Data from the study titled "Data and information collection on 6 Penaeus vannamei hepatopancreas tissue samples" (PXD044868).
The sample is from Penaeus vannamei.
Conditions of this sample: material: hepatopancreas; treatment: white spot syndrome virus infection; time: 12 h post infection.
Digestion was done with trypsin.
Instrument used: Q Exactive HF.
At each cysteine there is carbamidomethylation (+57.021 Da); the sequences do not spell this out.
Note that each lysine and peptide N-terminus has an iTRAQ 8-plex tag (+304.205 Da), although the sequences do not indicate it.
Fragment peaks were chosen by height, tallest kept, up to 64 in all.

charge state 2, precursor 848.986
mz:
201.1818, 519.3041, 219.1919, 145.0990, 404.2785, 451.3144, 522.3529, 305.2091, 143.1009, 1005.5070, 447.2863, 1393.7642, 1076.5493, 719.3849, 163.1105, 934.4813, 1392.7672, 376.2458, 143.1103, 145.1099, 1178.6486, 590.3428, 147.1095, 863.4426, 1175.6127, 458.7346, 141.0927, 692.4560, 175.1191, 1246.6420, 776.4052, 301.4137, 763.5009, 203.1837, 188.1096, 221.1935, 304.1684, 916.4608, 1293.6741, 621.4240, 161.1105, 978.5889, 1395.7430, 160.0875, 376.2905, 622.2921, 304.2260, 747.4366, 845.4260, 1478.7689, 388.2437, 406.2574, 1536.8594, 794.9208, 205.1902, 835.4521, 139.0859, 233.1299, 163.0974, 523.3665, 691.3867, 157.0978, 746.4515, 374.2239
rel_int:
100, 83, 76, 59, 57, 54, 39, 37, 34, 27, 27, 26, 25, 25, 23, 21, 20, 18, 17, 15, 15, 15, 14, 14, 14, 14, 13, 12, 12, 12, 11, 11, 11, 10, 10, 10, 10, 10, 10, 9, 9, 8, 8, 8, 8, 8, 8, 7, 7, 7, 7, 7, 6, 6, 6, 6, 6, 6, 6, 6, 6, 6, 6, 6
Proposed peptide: VDAEGSAAAVAK
Confidence: 99%
Theoretical neutral mass: 1695.9617 Da
Explained intensity: 45%
From protein: Putative transport and Golgi organization protein 1 isoform X3 (C7M84_009112, A0A3R7MY47)
Protein's organism: Penaeus vannamei
Observed mass: 1695.957 Da
Peak identities: 519.3041 = b2, 404.2785 = b1, 451.3144 = y1, 522.3529 = y2, 305.2091 = cleaved tag, 1005.5070 = b8, 1076.5493 = b9, 719.3849 = b4, 934.4813 = b7, 1178.6486 = y10, 590.3428 = b3, 863.4426 = b6, 1175.6127 = b10, 692.4560 = y4, 1246.6420 = b11, 776.4052 = b5, 763.5009 = y5, 916.4608 = b7-H2O, 1293.6741 = y11, 621.4240 = y3, 978.5889 = y8, 376.2905 = a1, 845.4260 = b6-H2O, 691.3867 = a4